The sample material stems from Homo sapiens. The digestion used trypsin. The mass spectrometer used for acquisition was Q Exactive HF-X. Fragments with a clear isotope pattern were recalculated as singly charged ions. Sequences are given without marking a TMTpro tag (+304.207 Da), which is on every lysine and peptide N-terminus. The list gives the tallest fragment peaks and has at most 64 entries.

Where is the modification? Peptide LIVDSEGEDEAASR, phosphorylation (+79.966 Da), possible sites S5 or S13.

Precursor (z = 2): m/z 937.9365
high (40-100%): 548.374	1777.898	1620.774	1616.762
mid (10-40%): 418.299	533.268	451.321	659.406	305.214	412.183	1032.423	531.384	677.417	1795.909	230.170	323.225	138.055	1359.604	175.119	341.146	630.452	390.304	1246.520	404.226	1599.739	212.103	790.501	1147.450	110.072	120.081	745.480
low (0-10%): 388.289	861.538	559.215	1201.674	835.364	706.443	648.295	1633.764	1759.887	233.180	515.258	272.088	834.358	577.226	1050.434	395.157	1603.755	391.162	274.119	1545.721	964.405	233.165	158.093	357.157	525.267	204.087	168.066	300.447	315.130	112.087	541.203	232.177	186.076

Placement on S5 fits y4 at 404.226, y5 at 533.268 and y6 at 648.295; placement on S13 does not. It sits on S5: LIVDS(ph)EGEDEAASR.

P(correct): 99%
Annotation: 112.087 is immonium R-NH3, 158.093 is y1-NH3, 175.119 is y1, 305.214 is tag ion, 390.304 is a1, 404.226 is y4, 418.299 is b1, 515.258 is y5-H2O, 531.384 is b2, 533.268 is y5, 630.452 is b3, 648.295 is y6, 745.480 is b4, 834.358 is y8, 1032.423 is y10-H3PO4, 1147.450 is y11-H3PO4, 1246.520 is y12-H3PO4, 1359.604 is y13-H3PO4